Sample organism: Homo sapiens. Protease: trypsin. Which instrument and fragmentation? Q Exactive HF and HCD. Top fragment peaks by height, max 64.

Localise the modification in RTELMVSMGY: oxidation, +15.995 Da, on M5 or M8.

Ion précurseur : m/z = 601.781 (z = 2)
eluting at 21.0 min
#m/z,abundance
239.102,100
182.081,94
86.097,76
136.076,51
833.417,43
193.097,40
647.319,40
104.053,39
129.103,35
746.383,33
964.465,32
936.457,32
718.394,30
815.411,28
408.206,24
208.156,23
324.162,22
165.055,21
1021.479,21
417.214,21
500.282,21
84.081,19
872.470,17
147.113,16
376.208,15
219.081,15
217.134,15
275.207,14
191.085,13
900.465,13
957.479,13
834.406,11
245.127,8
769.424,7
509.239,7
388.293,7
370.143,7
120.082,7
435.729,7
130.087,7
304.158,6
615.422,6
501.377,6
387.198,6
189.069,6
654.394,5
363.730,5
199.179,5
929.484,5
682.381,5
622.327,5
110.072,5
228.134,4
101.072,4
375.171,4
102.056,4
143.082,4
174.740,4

b5 at 647.319, b6 at 746.383 and b7 at 833.417 can be matched with the modification on M5, but not with it on M8. It sits on M5: RTELM[Oxidation]VSMGY.

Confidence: firm
Peak identities:
m/z 86.097: immonium L/I
m/z 102.056: immonium E
m/z 104.053: immonium M
m/z 136.076: immonium Y
m/z 182.081: y1
m/z 189.069: internal MG
m/z 191.085: internal SM-CO
m/z 219.081: internal SM
m/z 239.102: y2
m/z 324.162: b5^2
m/z 370.143: y3
m/z 375.171: internal VSMG
m/z 387.198: b3
m/z 408.206: b7-H2O^2
m/z 417.214: b7^2
m/z 500.282: b4
m/z 647.319: b5
m/z 718.394: a6
m/z 746.383: b6
m/z 769.424: b7-CH4SO
m/z 815.411: b7-H2O
m/z 833.417: b7
m/z 900.465: b8-CH4SO
m/z 957.479: b9-CH4SO
m/z 964.465: b8
m/z 1021.479: b9